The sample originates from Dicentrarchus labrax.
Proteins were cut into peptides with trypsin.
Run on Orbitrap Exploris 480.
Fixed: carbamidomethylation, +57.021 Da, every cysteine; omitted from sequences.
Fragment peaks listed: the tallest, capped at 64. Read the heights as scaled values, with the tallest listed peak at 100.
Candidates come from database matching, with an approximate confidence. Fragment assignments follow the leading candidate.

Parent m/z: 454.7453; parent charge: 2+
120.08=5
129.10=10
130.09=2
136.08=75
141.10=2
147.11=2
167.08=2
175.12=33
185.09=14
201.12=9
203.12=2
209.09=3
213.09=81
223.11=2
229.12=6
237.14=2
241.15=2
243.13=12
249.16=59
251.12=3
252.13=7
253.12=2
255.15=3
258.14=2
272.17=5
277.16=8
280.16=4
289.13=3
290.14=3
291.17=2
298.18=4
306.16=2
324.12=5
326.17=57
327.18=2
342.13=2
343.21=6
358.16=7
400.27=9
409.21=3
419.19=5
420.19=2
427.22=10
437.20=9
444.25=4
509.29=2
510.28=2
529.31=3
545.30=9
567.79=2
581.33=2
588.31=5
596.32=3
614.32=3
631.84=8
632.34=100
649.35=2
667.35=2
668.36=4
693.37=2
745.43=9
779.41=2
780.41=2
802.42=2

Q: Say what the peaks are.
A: y6+ (632.34) | imm. Y (136.08) | a2+ (249.16) | y1+ (175.12) | int. IS (201.12) | y7+ (745.43) | y5+ (545.30) | b2+ (277.16) | y3+ (343.21) | y4+ (444.25) | int. STT (290.14) | y6-H2O+ (614.32)

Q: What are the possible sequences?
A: YISTTPAR
Estimated probability: 95%
Runners-up: none found

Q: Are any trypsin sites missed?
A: No, none.

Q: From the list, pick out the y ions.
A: y1, y3, y4, y5, y6 and y7.

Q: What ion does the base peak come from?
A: The peak at m/z 632.34 is assigned to y6+, which represents the last 6 residues (STTPAR), charge 1+.